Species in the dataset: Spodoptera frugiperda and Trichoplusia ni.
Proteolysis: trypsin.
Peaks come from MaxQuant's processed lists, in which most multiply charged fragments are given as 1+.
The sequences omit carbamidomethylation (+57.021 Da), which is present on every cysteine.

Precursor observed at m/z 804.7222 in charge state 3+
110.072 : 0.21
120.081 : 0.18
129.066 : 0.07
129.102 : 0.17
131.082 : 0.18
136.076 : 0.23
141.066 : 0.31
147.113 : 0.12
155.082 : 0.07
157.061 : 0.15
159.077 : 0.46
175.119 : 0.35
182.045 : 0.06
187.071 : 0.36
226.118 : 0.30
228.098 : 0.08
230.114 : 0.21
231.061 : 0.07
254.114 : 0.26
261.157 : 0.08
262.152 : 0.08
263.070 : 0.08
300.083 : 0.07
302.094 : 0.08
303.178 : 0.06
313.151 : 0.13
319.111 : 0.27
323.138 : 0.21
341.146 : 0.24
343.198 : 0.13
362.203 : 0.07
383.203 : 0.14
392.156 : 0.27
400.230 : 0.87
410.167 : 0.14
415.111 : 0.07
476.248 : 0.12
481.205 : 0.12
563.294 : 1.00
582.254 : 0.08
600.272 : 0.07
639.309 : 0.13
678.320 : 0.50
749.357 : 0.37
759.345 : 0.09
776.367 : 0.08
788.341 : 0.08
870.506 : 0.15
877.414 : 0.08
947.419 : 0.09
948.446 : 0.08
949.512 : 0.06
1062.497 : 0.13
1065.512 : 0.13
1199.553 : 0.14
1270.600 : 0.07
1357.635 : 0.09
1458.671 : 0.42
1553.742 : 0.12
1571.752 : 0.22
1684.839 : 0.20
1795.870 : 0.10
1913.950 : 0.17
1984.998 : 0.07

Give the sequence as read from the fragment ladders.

For the precursor at m/z 804.7222 in charge state 3+, the neutral mass is 2411.145 Da.

Reading from the C-terminal end, the y series starts at water plus a proton (19.018):
y1 147.113: +128.095 = K
y2 261.157: +114.044 = N
y3 362.203: +101.046 = T
y4 476.248: +114.045 = N
y5 639.309: +163.061 = Y
y6 776.367: +137.058 = H
y7 877.414: +101.047 = T
y8 948.446: +71.032 = A
y9 1062.497: +114.051 = N
y10 1199.553: +137.056 = H
y11 1270.600: +71.047 = A
y12 1357.635: +87.035 = S
y13 1458.671: +101.036 = T
y14 1571.752: +113.081 = L/I
y15 1684.839: +113.087 = L/I
y17 1913.950: +229.111 = a gap that may be Q + T (this step gives no order)
y18 1984.998: +71.048 = A
Subtracting the last y ion from MH+: 427.15 = a stretch that the mass alone does not identify

The b series is read from the N-terminus and starts from a proton (1.007):
b 254.114: +253.107 = a stretch that the mass alone does not identify
b 341.146: +87.032 = S

Across the two ladders, b 341.146 to the complement of y 1984.998: 87.02 = S

Reading, N- to C-terminus: <gap 253.107>SSA<gap 229.111>LLTSAHNATHYNTNK (unresolved stretches are given as masses). L is written for L/I.

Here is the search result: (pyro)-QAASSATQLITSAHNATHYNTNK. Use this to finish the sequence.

(pyro)-QAA accounts for the 253.107 gap (calc. 253.106).
TQ accounts for the 229.111 gap (calc. 229.106).
Total: 2411.147 Da calculated, 2411.145 Da from the precursor.

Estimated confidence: high
Fragment assignments:
mz,ion
147.113,y1
261.157,y2
131.082,y2²⁺
362.203,y3
476.248,y4
639.309,y5
776.367,y6
877.414,y7
948.446,y8
1062.497,y9
1199.553,y10
1270.600,y11
1357.635,y12
1458.671,y13
1571.752,y14
1684.839,y15
1913.950,y17
1984.998,y18
254.114,b3
341.146,b4
129.102,y1-H2O
230.114,y4-NH3²⁺
759.345,y6-NH3
1553.742,y14-H2O
1795.870,y16-NH3
323.138,b4-H2O
410.167,b5-H2O
481.205,b6-H2O
582.254,b7-H2O
155.082,a2
226.118,a3
313.151,a4
141.066,internal AS-H2O
159.077,internal AS
343.198,internal TQL
110.072,imm H
136.076,imm Y